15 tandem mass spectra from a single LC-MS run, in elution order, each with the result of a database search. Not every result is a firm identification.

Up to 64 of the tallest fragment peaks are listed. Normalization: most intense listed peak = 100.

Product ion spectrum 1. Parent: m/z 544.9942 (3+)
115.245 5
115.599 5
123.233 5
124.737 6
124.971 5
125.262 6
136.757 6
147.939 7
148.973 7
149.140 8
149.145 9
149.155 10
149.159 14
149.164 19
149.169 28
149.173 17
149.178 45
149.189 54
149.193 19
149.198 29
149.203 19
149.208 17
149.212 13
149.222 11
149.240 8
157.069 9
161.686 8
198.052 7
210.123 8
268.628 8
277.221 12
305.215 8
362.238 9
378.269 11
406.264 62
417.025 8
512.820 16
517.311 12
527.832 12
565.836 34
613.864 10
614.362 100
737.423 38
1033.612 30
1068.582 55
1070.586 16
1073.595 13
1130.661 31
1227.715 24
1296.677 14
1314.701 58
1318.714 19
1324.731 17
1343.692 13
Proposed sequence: [+304.2071]-TPPPSQGK[+304.2071]GR - long shot, 35%; else anything else - likely, 65%
Labelled peaks:
1033.612,y7+
517.311,y7++
1130.661,y8+
565.836,y8++
1227.715,y9+
614.362,y9++
406.264,b1+
378.269,a1+
305.215,tag ion

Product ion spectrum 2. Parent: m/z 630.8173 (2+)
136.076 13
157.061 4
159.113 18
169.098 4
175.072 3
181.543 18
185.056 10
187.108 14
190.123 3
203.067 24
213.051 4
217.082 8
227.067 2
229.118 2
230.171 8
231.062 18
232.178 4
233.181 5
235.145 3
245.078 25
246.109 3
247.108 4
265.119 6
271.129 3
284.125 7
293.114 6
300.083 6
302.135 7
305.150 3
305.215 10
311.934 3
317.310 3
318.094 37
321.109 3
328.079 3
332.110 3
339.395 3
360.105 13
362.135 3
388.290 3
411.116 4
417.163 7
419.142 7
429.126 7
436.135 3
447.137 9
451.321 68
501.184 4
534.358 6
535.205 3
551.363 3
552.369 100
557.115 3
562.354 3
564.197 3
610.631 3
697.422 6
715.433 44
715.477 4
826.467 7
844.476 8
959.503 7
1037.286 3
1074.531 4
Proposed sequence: unassigned

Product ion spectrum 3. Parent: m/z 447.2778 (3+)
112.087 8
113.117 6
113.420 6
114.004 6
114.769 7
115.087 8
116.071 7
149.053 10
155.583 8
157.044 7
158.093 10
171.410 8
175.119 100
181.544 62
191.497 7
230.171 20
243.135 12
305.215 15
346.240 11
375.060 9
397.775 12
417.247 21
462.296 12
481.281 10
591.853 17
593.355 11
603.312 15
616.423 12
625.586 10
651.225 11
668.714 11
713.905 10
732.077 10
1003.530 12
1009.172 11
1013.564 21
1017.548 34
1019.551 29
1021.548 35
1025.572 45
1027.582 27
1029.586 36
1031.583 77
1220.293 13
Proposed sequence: no reliable match

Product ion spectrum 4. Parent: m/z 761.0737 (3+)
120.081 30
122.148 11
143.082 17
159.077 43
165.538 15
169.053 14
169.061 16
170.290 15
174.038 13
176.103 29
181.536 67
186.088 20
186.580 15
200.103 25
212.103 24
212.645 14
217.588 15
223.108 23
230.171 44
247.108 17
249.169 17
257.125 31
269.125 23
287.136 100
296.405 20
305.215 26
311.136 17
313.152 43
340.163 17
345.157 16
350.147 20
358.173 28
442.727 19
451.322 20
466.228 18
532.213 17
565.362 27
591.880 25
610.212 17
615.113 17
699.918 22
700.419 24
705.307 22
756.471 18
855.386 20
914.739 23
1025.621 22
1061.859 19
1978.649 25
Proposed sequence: none found

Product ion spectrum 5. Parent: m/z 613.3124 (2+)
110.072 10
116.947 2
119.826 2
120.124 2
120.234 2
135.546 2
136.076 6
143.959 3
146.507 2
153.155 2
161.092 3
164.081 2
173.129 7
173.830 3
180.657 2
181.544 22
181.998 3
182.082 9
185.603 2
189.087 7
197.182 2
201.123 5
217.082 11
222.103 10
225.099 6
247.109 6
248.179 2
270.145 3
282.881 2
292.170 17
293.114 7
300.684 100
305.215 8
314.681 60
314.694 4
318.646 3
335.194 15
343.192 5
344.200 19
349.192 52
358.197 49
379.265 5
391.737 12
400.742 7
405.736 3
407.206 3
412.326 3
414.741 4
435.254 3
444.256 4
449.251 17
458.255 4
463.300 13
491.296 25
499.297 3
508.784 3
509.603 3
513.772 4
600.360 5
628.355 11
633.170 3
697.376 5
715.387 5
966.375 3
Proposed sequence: [+304.2071]-WHSLSEY - likely, 75%; else anything else - long shot, 25%
Labelled peaks:
182.082,y1+
491.296,b1+
628.355,b2+
715.387,b3+
414.741,b4++
458.255,b5++
293.114,y2-H2O+
697.376,b3-H2O+
405.736,b4-H2O++
449.251,b5-H2O++
513.772,b6-H2O++
463.300,a1+
600.360,a2+
110.072,immonium H
136.076,immonium Y
305.215,tag ion

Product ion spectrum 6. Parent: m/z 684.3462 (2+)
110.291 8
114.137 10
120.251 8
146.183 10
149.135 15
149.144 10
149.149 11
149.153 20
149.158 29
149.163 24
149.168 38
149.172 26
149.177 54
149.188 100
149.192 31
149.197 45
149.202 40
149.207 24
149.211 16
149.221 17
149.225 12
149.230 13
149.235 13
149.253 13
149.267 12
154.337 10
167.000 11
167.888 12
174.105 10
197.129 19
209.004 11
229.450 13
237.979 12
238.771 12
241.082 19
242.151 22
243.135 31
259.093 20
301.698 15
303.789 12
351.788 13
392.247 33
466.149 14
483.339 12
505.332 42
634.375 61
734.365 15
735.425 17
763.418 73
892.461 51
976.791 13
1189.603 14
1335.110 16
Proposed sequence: [+304.2071]-SLEEEESQL - toss-up, 55%; else anything else - toss-up, 45%
Labelled peaks:
392.247,b1+
505.332,b2+
634.375,b3+
763.418,b4+
892.461,b5+
242.151,y2-H2O+
243.135,y2-NH3+
735.425,a4+

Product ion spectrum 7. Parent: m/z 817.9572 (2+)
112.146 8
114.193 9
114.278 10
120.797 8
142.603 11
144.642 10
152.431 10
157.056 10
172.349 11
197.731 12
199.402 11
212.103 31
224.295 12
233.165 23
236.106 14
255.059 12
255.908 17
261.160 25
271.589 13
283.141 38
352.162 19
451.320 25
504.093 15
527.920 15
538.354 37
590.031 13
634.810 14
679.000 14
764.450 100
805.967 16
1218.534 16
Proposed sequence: not identified

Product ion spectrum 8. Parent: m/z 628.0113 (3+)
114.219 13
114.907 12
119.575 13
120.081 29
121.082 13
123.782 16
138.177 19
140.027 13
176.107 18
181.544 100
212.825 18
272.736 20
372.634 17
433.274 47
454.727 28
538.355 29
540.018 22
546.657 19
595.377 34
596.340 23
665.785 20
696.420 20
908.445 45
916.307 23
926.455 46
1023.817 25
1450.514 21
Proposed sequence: [+304.2071]-QYENSIFTGSK[+304.2071] - very likely, 95%
Intensity explained: 39%
Bond coverage: 6 of 10
Taxon: Mus musculus
Order not shown by the fragments: E3-S5, I6-F7, S10-K11
Labelled peaks:
538.355,y2+
595.377,y3+
696.420,y4+
433.274,b1+
596.340,b2+
926.455,b5+
908.445,b5-H2O+
120.081,immonium F

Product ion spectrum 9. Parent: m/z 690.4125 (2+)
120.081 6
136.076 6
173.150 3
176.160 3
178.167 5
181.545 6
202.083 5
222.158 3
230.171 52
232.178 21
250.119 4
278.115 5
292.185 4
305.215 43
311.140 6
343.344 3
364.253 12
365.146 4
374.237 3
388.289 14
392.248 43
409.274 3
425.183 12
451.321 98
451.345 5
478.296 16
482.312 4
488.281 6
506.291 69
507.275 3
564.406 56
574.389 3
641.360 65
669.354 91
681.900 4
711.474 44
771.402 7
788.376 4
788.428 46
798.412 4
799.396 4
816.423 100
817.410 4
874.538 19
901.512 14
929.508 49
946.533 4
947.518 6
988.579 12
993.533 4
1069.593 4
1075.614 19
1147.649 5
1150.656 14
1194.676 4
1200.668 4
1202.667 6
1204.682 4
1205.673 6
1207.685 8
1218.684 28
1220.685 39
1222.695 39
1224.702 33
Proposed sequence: unidentified

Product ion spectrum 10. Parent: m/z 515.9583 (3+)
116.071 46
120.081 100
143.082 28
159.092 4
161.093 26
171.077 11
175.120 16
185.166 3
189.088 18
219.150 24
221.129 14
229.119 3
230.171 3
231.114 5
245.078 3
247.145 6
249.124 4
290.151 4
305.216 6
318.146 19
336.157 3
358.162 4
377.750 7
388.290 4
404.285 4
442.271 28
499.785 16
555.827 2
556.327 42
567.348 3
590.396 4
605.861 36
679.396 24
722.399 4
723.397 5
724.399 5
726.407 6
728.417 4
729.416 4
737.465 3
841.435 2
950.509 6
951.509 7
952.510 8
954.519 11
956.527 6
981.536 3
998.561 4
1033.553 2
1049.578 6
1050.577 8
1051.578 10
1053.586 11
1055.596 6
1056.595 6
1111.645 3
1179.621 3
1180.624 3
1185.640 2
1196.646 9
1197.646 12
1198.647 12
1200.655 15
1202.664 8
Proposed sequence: unassigned

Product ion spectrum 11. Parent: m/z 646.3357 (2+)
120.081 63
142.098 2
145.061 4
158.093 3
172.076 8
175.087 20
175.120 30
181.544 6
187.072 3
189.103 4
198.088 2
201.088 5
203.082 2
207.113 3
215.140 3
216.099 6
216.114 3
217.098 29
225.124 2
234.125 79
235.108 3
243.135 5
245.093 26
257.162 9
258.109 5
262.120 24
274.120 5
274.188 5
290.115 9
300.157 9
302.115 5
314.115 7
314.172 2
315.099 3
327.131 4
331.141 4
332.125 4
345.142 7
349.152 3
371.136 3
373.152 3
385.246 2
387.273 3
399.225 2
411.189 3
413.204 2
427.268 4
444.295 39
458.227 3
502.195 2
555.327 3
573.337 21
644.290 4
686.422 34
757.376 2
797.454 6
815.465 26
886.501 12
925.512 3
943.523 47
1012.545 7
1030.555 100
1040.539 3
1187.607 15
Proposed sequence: unassigned

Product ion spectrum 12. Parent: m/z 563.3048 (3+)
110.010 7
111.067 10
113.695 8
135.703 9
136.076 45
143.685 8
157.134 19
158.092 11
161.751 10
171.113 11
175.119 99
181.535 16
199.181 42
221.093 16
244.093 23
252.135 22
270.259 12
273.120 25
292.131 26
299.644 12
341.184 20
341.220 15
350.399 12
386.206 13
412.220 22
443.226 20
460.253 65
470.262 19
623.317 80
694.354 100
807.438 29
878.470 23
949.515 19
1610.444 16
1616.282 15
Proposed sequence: none found

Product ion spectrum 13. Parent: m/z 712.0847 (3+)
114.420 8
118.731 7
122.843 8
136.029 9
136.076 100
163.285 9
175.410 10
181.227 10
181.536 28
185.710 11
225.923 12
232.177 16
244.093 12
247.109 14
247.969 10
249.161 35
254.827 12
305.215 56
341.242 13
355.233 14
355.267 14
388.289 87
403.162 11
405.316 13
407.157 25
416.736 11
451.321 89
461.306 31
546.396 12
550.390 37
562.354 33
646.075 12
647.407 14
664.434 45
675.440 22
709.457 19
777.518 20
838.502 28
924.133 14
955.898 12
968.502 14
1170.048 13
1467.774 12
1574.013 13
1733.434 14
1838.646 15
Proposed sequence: no confident match

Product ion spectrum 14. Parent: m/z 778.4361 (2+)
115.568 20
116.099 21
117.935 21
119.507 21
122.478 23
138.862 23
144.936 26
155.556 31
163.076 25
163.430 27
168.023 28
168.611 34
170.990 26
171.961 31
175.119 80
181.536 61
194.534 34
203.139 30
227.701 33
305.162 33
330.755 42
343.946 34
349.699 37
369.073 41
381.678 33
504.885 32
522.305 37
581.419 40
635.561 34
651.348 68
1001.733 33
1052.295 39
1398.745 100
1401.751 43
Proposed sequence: [+304.2071]-TSLALDESLFR - likely, 75%; else anything else - long shot, 25%
Labelled peaks:
175.119,y1+
522.305,y4+
651.348,y5+
305.162,y2-NH3+

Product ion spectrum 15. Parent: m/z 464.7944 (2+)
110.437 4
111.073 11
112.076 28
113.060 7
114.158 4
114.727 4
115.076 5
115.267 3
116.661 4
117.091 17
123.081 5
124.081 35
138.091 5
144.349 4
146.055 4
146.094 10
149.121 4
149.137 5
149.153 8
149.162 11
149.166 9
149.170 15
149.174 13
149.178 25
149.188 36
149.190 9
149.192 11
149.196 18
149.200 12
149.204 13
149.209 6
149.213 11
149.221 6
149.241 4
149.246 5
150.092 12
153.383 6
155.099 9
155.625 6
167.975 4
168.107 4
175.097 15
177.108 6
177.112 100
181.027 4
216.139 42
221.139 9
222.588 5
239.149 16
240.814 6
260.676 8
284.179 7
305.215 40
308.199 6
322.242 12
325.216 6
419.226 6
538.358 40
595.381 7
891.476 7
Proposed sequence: no peptide assigned

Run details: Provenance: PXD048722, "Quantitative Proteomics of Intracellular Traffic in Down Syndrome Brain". The sample is from Mus musculus. Cortex synaptic (Triton-insoluble) fraction; urea/thiourea extraction, barocycler trypsin digestion, TMTpro 16plex labelling, high-pH reversed-phase fractionation with concatenation; nanoLC C18 on Orbitrap Eclipse with FAIMS (CV -45/-60/-75), HCD MS2. Sample details: strain: Ts65Dn x B6C3F1 offspring; material: cerebral cortex synaptic fraction; extract: Triton-insoluble synaptic fraction. Protease for the digest: trypsin.